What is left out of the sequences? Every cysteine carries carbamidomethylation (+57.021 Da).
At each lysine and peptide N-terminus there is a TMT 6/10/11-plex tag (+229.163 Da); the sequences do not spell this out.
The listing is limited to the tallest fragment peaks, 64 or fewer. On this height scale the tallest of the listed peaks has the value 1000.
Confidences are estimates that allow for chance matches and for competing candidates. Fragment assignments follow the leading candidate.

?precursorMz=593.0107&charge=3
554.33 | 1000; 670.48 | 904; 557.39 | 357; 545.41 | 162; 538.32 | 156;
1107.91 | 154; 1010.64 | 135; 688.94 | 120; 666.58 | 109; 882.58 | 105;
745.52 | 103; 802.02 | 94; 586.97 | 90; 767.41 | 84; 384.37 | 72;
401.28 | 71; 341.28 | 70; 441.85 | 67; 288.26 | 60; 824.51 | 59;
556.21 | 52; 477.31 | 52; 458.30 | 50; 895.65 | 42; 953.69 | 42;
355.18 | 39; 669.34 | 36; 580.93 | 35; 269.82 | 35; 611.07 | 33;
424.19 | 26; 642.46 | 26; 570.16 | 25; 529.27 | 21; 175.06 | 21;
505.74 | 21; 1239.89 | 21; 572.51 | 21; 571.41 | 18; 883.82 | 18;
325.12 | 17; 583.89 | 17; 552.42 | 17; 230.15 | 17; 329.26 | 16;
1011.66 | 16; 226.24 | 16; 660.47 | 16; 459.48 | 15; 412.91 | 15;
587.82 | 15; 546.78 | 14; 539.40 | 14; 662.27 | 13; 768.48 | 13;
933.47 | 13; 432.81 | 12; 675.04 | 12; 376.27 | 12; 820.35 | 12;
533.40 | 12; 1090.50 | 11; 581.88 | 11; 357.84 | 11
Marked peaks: 175.06 [y1+ +R] | 288.26 [y2+ +L] | 401.28 [y3+ +I] | 538.32 [y4+ +H] | 269.82 [y4++] | 666.58 [y5+ +Q] | 882.58 [y7+ +DT] | 441.85 [y7++] | 953.69 [y8+ +A] | 477.31 [y8++] | 1107.91 [y10+ +PG] | 554.33 [y10++] | 611.07 [y11++ +L] | 458.30 [b2+ +VE] | 557.39 [b3+ +V] | 670.48 [b4+ +L] | 824.51 [b6+ +PG] | 895.65 [b7+ +A] | 1239.89 [b10+ +DTQ] | 688.94 [b11++ +H] | 745.52 [b12++ +I] | 802.02 [b13++ +L] | 545.41 [y10-H2O++] | 529.27 [a3+] | 642.46 [a4+] | 767.41 [y6+ or b5+] | 1010.64 [b8+ or y9+] | 586.97 [parent-H2O+++] | 459.48 [b2+ isotope] | 539.40 [y4+ isotope]
Match: VEVLPGADTQHILR (0.99)
Modifications: only the fixed ones; Calculated monoisotopic mass: 1776.0097 Da; Share of listed intensity explained: 85%; Bond coverage: 10 of 13; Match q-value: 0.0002; Source protein: Cation efflux protein transmembrane domain-containing protein (PAPYR_6165, A0ABQ8UG05); Residues whose order the peaks leave open: V1-E2, P5-G6, D8-T9

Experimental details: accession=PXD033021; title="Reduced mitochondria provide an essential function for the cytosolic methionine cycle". Species of origin: Paratrimastix pyriformis. enzyme=trypsin. Spectra from Orbitrap Fusion, fragmentation method CID. Expect fragment mass errors of up to 0.5 m/z.